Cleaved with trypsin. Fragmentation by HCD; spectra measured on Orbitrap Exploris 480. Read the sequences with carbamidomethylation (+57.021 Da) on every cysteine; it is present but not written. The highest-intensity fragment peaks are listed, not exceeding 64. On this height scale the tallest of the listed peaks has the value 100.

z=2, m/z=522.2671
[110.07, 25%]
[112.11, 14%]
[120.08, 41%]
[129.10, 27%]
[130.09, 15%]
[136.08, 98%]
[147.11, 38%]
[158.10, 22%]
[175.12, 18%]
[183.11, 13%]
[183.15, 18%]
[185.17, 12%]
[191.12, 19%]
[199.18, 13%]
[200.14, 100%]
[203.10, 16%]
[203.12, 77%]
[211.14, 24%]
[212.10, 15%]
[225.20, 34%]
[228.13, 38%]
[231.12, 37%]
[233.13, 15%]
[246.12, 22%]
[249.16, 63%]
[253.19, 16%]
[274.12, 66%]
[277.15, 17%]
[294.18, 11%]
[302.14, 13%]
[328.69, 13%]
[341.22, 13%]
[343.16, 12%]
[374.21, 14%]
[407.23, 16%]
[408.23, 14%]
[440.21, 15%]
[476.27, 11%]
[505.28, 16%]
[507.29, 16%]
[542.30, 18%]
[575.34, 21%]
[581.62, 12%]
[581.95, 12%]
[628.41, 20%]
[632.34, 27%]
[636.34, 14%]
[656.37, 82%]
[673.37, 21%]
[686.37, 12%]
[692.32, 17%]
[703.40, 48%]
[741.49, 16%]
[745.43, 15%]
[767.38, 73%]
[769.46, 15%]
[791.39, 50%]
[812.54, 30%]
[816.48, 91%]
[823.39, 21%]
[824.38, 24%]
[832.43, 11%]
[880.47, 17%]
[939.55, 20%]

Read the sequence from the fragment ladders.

The precursor is at m/z 522.2671, its charge is 2+, and its neutral mass is 1042.520 Da.

From the C-terminus, the y series, with water plus one proton (19.018) as its origin:
y1 147.11: +128.09 = K
y2 294.18: +147.07 = F
y3 408.23: +114.05 = N
y4 507.29: +99.06 = V
y5 636.34: +129.05 = E
y6 767.38: +131.04 = M
y7 880.47: +113.09 = L/I
Delta (MH+ - last y): 163.06 = Y

The match is the peptide YLMEVNFK. Its calculated mass is 1042.516 Da. The masses do not tell L from I, so that choice is not read from the ladders.

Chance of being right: 0.99
Interpreted peaks: 147.11 [y1]; 294.18 [y2]; 408.23 [y3]; 507.29 [y4]; 636.34 [y5]; 767.38 [y6]; 880.47 [y7]; 277.15 [b2]; 129.10 [y1-H2O]; 130.09 [y1-NH3]; 249.16 [a2]; 343.16 [int. EVN]; 120.08 [imm F]; 136.08 [imm Y]
Probable co-eluting peptide: NLLQVDLTK/2 at m/z 522.31, with 228.13 [b2]; 341.22 [b3]; 476.27 [y4]; 575.34 [y5]; 703.40 [y6]; 816.48 [y7]